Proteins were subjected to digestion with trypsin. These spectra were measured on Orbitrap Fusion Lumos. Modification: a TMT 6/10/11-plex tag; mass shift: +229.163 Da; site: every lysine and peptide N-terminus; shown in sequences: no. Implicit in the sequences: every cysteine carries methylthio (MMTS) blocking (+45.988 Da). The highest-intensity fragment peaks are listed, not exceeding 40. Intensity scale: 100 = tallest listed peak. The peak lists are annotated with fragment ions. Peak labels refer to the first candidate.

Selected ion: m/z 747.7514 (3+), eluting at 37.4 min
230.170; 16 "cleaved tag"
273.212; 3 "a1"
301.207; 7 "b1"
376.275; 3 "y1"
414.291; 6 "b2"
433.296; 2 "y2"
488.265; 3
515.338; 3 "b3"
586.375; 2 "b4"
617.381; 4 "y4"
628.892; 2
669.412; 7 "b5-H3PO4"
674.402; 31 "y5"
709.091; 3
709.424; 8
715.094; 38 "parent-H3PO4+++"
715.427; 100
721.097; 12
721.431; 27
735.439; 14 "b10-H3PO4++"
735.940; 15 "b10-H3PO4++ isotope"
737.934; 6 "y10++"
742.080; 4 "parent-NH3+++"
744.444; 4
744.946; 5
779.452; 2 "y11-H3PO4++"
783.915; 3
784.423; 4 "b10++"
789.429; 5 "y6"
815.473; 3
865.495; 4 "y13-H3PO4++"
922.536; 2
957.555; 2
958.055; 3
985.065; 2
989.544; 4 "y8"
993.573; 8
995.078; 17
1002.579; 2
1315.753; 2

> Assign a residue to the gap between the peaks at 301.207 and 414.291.
The residue matching the gap of 113.084 is leucine or isoleucine (L/I), residue mass 113.084.

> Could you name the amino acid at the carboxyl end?
Lysine (K).

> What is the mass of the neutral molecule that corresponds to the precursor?
That works out to 2240.232 Da: (m/z − 1.00728) × 3.

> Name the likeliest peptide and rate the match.
AITAT[Phospho]QKTVDGPSGK
How sure: 98%